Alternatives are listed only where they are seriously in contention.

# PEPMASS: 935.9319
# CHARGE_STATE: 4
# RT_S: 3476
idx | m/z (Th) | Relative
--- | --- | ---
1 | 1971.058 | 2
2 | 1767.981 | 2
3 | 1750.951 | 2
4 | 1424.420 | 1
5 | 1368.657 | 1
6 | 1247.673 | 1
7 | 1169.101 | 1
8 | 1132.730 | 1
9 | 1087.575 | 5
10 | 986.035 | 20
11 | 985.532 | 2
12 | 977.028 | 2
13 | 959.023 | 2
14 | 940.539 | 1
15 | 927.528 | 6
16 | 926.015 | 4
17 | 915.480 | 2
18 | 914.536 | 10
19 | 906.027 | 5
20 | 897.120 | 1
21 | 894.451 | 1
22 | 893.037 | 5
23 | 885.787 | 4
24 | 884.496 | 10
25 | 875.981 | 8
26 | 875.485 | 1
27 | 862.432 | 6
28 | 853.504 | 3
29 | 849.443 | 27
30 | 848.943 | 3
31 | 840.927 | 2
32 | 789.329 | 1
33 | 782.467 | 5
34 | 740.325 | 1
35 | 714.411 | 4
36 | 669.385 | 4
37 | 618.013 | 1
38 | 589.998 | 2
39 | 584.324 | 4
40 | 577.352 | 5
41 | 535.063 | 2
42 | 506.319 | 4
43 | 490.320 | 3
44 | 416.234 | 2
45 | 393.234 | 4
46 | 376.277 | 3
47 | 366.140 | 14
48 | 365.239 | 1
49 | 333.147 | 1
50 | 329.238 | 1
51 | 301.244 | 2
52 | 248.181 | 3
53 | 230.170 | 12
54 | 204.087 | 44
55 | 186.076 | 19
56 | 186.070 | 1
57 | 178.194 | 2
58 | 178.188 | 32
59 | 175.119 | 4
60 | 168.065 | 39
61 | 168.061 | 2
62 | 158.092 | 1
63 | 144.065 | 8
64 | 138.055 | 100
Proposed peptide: [+229.1629]-YLYLASNHSNK[+229.1629] with an N-glycan of about 1972 Da, composition not settled, taking the precursor as the M+1 isotope peak
Certainty: very likely, 90%
Observed mass: 3739.698 Da
Peaks accounted for: 376.277: y1 | 490.320: y2 | 577.352: y3 | 714.411: y4 | 915.480: y6 | 393.234: b1 | 506.319: b2 | 669.385: b3 | 782.467: b4 | 853.504: b5 | 940.539: b6 | 365.239: a1 | 138.055: oxonium HexNAc fragment | 144.065: oxonium HexNAc fragment | 168.065: oxonium HexNAc-2H2O | 186.076: oxonium HexNAc-H2O | 204.087: oxonium HexNAc | 366.140: oxonium HexHexNAc | 589.998: Y0+++ | 884.496: Y0++ | 986.035: Y1++ | 1087.575: Y2++ | 1767.981: Y0 | 1971.058: Y1 | 230.170: intact tag

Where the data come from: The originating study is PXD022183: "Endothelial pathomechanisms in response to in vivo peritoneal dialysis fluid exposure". Sample species: Homo sapiens. Peptides were generated by digestion with trypsin. Fragmentation: HCD; instrument: Q Exactive.